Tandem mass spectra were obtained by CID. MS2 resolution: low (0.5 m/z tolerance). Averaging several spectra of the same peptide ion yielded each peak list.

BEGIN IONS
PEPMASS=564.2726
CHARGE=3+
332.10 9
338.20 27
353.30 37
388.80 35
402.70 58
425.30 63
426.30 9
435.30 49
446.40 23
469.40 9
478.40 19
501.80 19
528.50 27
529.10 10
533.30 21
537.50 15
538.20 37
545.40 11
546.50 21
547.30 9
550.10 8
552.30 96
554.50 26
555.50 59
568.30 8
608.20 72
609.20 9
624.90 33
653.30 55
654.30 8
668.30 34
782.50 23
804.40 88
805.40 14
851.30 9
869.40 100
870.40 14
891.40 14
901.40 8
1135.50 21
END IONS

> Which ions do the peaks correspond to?
338.20 is y2, 425.30 is y3, 538.20 is y4, 653.30 is y5, 782.50 is y6, 869.40 is y7, 435.30 is y7^2, 533.30 is y9^2, 608.20 is b5-18, 402.70 is b7-18^2, 891.40 is b8-18, 446.40 is b8-18^2, 1135.50 is b10-18, 568.30 is b10-18^2, 624.90 is b11-18^2, 668.30 is b12-18^2, 426.30 is y3 isotope, 609.20 is b5-18 isotope, 654.30 is y5 isotope, 870.40 is y7 isotope

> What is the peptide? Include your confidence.
EPNREPVSEDLSYR (confidence 99%)

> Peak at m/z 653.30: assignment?
m/z 653.30 is assigned as y5, that is, the last 5 residues (DLSYR), charge 1+.

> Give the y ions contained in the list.
y2, y3, y4, y5, y6, y7 and y9.

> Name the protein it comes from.
Protein arginine N-methyltransferase 1 (rmt1, Q9URX7), residues 325 to 338.

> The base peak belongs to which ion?
m/z 869.40 is assigned as y7, that is, the last 7 residues (SEDLSYR), charge 1+.